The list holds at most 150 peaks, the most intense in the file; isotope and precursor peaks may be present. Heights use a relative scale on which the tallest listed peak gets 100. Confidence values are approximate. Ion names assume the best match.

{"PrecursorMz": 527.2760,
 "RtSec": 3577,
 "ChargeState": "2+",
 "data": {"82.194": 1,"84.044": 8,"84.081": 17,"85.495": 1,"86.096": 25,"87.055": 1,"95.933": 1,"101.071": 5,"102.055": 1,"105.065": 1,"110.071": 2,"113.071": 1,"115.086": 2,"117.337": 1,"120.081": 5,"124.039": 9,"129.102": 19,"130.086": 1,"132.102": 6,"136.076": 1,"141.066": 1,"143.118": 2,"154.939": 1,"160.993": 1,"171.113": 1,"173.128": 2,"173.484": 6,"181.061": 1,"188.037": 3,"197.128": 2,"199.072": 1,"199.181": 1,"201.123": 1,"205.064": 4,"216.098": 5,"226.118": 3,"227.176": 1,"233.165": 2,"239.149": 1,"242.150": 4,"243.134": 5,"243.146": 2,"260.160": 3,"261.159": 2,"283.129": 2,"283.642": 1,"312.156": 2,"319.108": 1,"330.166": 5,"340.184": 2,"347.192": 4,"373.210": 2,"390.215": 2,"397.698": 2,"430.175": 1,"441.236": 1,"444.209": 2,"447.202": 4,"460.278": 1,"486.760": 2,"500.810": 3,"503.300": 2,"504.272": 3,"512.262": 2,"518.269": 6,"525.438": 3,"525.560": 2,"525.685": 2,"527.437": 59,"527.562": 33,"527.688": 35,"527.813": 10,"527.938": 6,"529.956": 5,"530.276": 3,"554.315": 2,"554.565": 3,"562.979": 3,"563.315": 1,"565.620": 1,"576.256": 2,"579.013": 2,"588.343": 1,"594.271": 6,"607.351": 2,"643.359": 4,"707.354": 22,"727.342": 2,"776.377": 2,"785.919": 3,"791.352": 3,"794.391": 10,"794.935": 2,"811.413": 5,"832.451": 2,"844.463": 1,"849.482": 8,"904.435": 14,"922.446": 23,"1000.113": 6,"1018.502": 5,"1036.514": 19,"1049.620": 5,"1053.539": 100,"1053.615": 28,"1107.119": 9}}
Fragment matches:
mz,ion
132.10,y1
260.16,y2
347.19,y3
460.28,y4
607.35,y5
849.48,y7
205.06,b2
319.11,b3
447.20,b4
594.27,b5
707.35,b6
794.39,b7
397.70,b7 2+
922.45,b8
242.15,y2-H2O
243.13,y2-NH3
330.17,y3-NH3
832.45,y7-NH3
141.07,b2-CH4SO
430.18,b4-NH3
530.28,b5-CH4SO
576.26,b5-H2O
643.36,b6-CH4SO
776.38,b7-H2O
904.44,b8-H2O
518.27,p-H2O 2+
1053.54,p
390.22,internal NKF
503.30,internal NKFL
84.04,immonium Q-NH3
84.08,immonium K-NH3
86.10,immonium L/I
87.06,immonium N
101.07,immonium Q
120.08,immonium F
Hits:
1. GM(ox)NKFLSQL, probability 0.99
PTMs: oxidation on M2
Formula: C46H76N12O14S
Calculated monoisotopic mass: 1052.5325 Da
Error: +4.7 ppm
Intensity explained: 47%
Bonds covered: 7 of 8
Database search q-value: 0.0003
Source protein: ATP-binding cassette sub-family E member 1 (ABCE1, P61221)
Protein positions: 554-562
Observed mass: 1052.537 Da

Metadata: Organism of origin: Homo sapiens. Sample details: run type: fraction series; strain: SK-N-MC expressing HLA-A*02:01; material: cells; health: Ewing sarcoma; treatment: untreated; extract: HLA class I peptides (bb7.2 immunoprecipitation); fraction: 7. No enzymatic digestion preceded the measurement of these peptides. Measured on Orbitrap Fusion.